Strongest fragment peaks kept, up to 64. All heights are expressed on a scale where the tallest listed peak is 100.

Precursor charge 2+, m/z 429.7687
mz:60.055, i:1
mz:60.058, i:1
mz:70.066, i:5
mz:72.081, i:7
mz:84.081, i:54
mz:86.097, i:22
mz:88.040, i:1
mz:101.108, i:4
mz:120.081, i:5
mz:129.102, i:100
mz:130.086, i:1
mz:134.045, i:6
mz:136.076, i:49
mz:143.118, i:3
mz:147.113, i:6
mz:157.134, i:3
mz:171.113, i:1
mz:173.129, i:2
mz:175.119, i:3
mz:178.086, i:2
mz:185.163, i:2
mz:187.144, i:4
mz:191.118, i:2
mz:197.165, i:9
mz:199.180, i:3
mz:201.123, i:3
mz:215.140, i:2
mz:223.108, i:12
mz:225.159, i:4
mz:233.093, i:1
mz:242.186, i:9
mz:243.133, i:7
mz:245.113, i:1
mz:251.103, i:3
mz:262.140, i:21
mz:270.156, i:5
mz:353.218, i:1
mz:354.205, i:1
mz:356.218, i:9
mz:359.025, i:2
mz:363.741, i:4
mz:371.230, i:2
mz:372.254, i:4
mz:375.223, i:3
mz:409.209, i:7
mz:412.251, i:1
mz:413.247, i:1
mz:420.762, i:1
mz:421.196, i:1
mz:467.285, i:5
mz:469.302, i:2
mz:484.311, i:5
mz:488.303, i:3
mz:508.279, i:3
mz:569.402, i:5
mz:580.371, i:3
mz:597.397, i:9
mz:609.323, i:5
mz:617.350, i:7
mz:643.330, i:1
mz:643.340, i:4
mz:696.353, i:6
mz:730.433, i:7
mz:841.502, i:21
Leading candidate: KLELLKD (70%); or KIEILKD (30%)
I/L variants: identical fragment masses.
Precursor neutral mass: 857.523 Da
Matched peaks for the leading candidate: 84.081 [imm K-NH3]; 86.097 [imm L/I]; 88.040 [imm D]; 101.108 [a1]; 134.045 [y1]; 225.159 [b2-NH3]; 242.186 [b2]; 245.113 [y2-NH3]; 262.140 [y2]; 353.218 [b3-H2O]; 354.205 [b3-NH3]; 356.218 [internal-LEL]; 371.230 [b3]; 375.223 [y3]; 420.762 [prec-H2O^2+]; 467.285 [b4-NH3]; 469.302 [internal-LELL]; 484.311 [b4]; 488.303 [y4]; 569.402 [a5]; 580.371 [b5-NH3]; 597.397 [b5]; 617.350 [y5]; 730.433 [y6]

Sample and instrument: Sampled organism(s): Arabidopsis thaliana. Sample details: strain: Col-0; material: root; treatment: biotin 150 µM, 1 h; extract: streptavidin pull-down of biotinylated proteins. Enzymatic digestion was performed using trypsin. Data were collected on Q Exactive HF. Note that fragments of known charge are reported as if singly charged.